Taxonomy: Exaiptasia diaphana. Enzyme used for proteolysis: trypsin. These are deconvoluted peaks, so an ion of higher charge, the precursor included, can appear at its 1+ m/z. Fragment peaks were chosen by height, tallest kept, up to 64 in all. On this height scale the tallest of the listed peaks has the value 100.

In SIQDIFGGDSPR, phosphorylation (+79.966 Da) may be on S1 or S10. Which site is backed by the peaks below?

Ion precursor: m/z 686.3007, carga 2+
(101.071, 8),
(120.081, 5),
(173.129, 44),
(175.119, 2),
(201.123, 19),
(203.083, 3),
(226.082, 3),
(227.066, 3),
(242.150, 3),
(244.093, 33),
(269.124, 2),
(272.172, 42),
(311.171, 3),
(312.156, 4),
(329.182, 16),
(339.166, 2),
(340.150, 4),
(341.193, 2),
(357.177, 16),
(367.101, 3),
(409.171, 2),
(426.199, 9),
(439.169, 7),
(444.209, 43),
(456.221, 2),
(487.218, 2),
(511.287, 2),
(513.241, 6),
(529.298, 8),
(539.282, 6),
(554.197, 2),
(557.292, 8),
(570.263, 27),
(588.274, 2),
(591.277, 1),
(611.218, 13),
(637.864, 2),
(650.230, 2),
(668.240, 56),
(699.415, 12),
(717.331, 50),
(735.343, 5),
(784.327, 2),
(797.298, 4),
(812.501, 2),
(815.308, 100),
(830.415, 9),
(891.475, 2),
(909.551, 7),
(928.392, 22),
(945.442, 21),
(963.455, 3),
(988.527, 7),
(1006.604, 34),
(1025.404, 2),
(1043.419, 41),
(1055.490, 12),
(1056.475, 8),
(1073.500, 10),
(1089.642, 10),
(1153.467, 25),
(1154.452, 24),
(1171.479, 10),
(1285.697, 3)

Modification site S10, peptide SIQDIFGGDS[Phospho]PR. Localization to S10 is in line with b4 at 444.209, y6 at 668.240 and y7 at 815.308; localization to S1 is not.

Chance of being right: 99%
Explained peaks: 101.071 immonium Q; 120.081 immonium F; 173.129 a2; 175.119 y1; 201.123 b2; 242.150 int IQ; 244.093 int QD; 272.172 y2; 311.171 b3-18; 312.156 b3-17; 329.182 b3; 341.193 y3-98; 357.177 int IQD; 426.199 b4-18; 439.169 y3; 444.209 b4; 456.221 y4-98; 513.241 y5-98; 529.298 a5; 539.282 b5-18; 554.197 y4; 557.292 b5; 570.263 y6-98; 611.218 y5; 650.230 y6-18; 668.240 y6; 717.331 y7-98; 797.298 y7-18; 815.308 y7; 830.415 y8-98; 928.392 y8; 945.442 y9-98; 1025.404 y9-18; 1043.419 y9; 1073.500 y10-98; 1153.467 y10-18; 1154.452 y10-17; 1171.479 y10